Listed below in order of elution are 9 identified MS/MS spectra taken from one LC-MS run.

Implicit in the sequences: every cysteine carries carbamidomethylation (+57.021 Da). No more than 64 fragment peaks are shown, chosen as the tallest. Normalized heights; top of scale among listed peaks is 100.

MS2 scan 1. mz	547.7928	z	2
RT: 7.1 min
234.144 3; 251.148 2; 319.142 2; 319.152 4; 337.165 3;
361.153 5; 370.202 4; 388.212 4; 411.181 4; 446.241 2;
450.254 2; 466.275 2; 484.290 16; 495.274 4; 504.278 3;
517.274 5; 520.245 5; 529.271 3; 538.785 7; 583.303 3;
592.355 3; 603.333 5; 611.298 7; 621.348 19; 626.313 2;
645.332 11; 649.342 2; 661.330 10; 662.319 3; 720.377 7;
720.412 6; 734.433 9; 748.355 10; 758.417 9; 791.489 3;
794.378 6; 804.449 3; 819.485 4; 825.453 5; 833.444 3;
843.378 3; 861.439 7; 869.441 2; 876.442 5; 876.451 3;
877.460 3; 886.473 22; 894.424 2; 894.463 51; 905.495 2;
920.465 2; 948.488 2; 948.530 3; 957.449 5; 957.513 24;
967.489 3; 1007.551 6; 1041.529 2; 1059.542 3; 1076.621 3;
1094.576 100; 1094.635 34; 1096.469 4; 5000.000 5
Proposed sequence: SICIHHLSK - high, 99%
Calculated mass: 1093.5702 Da
Matched intensity: 54%
Peak identities: y(2)+ at 234.144, b(3)+ at 361.153, int. IHH at 388.212, int. CIH at 411.181, y(4)-H2O+ at 466.275, y(4)+ at 484.290, y(8)-H2O++ at 495.274, y(8)++ at 504.278, parent-H2O++ at 538.785, a(5)+ at 583.303, y(5)-H2O+ at 603.333, b(5)+ at 611.298, y(5)+ at 621.348, y(6)+ at 734.433, b(6)+ at 748.355, a(7)+ at 833.444, b(7)+ at 861.439, y(7)-H2O+ at 876.451, y(7)+ at 894.463, b(8)+ at 948.488, y(8)+ at 1007.551, parent+ at 1094.576

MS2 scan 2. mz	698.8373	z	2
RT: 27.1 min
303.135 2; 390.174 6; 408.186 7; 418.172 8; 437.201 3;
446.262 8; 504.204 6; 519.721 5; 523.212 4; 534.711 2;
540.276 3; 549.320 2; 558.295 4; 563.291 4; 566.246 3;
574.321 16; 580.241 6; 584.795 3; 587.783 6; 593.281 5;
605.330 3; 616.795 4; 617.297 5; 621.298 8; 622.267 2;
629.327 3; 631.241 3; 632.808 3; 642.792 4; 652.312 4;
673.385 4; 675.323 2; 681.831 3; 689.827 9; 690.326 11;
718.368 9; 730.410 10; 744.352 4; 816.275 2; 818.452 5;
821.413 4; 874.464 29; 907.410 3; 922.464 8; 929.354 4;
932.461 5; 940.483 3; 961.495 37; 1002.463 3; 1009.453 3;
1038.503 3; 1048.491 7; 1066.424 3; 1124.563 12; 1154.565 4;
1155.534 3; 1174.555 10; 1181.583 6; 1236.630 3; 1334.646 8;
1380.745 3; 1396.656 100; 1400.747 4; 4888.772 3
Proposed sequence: GGTGYSGSGVQLDAK - high, 99%
Calculated mass: 1395.6630 Da
Matched intensity: 33%
Peak identities: b(5)-H2O+ at 418.172, y(4)+ at 446.262, b(6)+ at 523.212, y(5)+ at 574.321, b(7)+ at 580.241, y(13)-H2O++ at 632.808, y(6)+ at 673.385, parent-NH3++ at 690.326, y(7)+ at 730.410, y(9)+ at 874.464, y(10)+ at 961.495, y(11)+ at 1124.563, y(12)+ at 1181.583

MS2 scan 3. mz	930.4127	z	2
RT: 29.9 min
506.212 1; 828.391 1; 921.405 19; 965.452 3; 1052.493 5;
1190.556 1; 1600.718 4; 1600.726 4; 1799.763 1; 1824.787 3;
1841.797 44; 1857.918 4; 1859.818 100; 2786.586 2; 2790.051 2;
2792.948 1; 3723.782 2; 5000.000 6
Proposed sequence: QMYTFHSHYYTPER - fairly high, 90%
Calculated mass: 1858.8097 Da
Matched intensity: 66%
Peak identities: b(4)-H2O+ at 506.212, y(6)+ at 828.391, parent-H2O++ at 921.405, y(7)+ at 965.452, y(8)+ at 1052.493, y(12)+ at 1600.718, parent+ at 1859.818

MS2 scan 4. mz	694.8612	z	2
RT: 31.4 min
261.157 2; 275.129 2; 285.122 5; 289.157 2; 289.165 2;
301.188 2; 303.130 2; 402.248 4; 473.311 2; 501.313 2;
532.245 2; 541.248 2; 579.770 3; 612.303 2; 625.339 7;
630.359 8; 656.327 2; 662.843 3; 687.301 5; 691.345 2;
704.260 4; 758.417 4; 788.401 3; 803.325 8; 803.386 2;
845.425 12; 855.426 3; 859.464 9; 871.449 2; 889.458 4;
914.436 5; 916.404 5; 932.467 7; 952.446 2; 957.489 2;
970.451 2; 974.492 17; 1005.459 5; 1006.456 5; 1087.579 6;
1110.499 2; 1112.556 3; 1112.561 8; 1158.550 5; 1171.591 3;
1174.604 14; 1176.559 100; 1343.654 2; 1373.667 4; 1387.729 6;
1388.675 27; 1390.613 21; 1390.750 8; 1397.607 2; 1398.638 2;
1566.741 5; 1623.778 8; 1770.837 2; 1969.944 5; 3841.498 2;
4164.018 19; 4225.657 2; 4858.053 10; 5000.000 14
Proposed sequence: IVPM[+15.9949]SDEQVLNK - fairly high, 90%
Calculated mass: 1387.7017 Da
Matched intensity: 33%
Peak identities: y(2)+ at 261.157, y(4)+ at 473.311, y(10)-H2O++ at 579.770, int. PM[+15.9949]SDEQ at 704.260, y(7)+ at 845.425, b(8)+ at 916.404, y(8)+ at 932.467, y(10)-CH4SO+ at 1112.561, y(10)-H2O+ at 1158.550, y(10)+ at 1176.559
Probable co-eluting peptide: SQSIDTQEVINR (2+), giving b(3)+ at 303.130, y(3)+ at 402.248, y(4)+ at 501.313, y(5)+ at 630.359, y(6)+ at 758.417, y(7)+ at 859.464, y(8)+ at 974.492, y(9)+ at 1087.579, y(10)+ at 1174.604

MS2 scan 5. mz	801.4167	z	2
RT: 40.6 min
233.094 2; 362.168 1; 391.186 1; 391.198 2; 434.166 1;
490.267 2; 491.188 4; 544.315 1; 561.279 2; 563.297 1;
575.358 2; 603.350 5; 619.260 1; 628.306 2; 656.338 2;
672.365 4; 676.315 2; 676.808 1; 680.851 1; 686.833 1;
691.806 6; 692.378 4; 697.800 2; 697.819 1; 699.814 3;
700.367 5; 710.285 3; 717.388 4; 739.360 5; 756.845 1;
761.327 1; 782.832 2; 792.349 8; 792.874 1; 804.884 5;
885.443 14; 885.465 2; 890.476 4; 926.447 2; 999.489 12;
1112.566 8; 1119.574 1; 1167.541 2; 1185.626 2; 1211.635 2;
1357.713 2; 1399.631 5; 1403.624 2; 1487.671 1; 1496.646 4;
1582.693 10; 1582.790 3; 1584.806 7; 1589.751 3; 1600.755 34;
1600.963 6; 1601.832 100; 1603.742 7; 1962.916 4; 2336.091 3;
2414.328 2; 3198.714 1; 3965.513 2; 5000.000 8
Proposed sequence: KDFVLNPDEQQLR - fairly high, 90%
Calculated mass: 1600.8209 Da
Matched intensity: 46%
Peak identities: b(3)+ at 391.198, b(4)+ at 490.267, y(4)+ at 544.315, a(5)+ at 575.358, b(5)+ at 603.350, y(5)-NH3+ at 656.338, b(6)-NH3+ at 700.367, b(6)+ at 717.388, y(7)+ at 885.443, y(8)+ at 999.489, y(9)+ at 1112.566, y(10)+ at 1211.635, parent+ at 1601.832

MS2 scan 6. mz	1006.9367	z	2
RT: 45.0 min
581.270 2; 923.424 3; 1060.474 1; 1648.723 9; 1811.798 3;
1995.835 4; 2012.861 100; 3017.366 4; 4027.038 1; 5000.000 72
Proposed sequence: NSYPCMSLHGGIDQYDR - fairly high, 90%
Calculated mass: 2011.8516 Da
Matched intensity: 59%
Peak identities: y(4)+ at 581.270, y(8)+ at 923.424, y(9)+ at 1060.474, y(14)+ at 1648.723, y(15)+ at 1811.798, parent+ at 2012.861

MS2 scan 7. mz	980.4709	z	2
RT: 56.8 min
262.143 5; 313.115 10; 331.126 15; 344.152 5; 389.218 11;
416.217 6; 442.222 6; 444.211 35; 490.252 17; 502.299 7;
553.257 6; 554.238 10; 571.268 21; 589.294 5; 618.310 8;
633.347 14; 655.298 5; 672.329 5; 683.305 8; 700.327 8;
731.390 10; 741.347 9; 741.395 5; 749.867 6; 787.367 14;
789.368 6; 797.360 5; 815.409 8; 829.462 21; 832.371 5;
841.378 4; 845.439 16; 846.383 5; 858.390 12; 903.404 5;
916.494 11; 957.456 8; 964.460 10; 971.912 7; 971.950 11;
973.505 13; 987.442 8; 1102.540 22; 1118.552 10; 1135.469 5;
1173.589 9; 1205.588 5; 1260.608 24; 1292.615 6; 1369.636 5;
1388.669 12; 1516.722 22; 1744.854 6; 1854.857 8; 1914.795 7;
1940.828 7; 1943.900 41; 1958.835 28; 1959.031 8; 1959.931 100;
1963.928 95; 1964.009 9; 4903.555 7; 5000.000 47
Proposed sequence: DTNIQQSAEQNLQDLDK - high, 99%
Calculated mass: 1958.9181 Da
Matched intensity: 46%
Peak identities: y(2)+ at 262.143, b(3)-H2O+ at 313.115, b(3)+ at 331.126, a(4)+ at 416.217, b(4)+ at 444.211, y(4)+ at 490.252, y(5)+ at 618.310, a(6)+ at 672.329, b(6)-NH3+ at 683.305, b(6)+ at 700.327, y(6)+ at 731.390, y(13)-H2O++ at 749.867, b(7)+ at 787.367, y(14)++ at 815.409, b(8)-NH3+ at 841.378, y(7)+ at 845.439, b(8)+ at 858.390, parent-NH3++ at 971.950, y(8)+ at 973.505, b(9)+ at 987.442, y(9)+ at 1102.540, y(10)+ at 1173.589, y(11)+ at 1260.608, y(12)+ at 1388.669, y(13)+ at 1516.722, parent+ at 1959.931

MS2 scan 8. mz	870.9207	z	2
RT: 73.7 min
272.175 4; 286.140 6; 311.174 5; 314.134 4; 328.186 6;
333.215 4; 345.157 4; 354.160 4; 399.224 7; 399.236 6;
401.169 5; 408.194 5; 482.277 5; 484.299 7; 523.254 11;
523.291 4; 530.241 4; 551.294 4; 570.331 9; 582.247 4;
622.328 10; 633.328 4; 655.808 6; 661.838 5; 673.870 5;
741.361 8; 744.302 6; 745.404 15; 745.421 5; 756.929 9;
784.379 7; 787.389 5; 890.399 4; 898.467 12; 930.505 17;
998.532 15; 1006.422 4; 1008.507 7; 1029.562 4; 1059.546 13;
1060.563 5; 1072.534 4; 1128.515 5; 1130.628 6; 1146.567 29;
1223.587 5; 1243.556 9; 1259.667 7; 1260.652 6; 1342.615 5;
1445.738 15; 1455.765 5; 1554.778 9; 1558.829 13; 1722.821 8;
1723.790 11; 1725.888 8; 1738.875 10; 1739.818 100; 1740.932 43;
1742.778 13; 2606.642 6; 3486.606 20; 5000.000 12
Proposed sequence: IVDAVDDDLYVDFGGK - fairly high, 90%
Calculated mass: 1739.8254 Da
Matched intensity: 11%
Peak identities: b(3)+ at 328.186, b(4)+ at 399.224, y(5)+ at 523.254, y(6)+ at 622.328, y(8)+ at 898.467, y(10)+ at 1128.515, y(11)+ at 1243.556, y(12)+ at 1342.615

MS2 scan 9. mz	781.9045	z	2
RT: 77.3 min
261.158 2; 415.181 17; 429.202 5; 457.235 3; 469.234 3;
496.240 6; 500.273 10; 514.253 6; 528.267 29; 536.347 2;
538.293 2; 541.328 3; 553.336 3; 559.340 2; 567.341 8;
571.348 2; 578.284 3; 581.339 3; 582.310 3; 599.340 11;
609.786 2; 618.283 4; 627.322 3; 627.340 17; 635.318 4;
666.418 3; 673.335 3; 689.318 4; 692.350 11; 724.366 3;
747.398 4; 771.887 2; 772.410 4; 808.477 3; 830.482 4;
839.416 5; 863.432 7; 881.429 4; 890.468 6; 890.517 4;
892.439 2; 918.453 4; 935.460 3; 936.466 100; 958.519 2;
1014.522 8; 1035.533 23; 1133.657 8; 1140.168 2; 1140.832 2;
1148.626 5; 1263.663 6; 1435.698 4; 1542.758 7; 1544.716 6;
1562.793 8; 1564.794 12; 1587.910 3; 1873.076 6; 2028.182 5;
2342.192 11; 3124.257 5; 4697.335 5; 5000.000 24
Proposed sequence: AEVDLVPFTLDDTK - fairly high, 90%
Calculated mass: 1561.7876 Da
Matched intensity: 52%
Peak identities: b(4)+ at 415.181, a(5)+ at 500.273, b(5)+ at 528.267, a(6)+ at 599.340, b(6)+ at 627.340, y(12)-NH3++ at 673.335, int. PFTLDD at 689.318, y(6)+ at 692.350, y(7)+ at 839.416, y(8)-H2O+ at 918.453, y(8)+ at 936.466, y(9)+ at 1035.533, y(10)+ at 1148.626, y(11)+ at 1263.663, parent+ at 1562.793

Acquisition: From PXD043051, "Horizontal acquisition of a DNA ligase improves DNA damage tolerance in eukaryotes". The sample analysed here came from Adineta vaga. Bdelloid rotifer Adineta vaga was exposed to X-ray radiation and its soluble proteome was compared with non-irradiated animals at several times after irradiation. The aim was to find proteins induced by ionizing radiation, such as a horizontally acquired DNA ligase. The sample: material: whole animal soluble protein extract. Protein cleavage by trypsin. The experiment used timsTOF Pro as its mass spectrometer.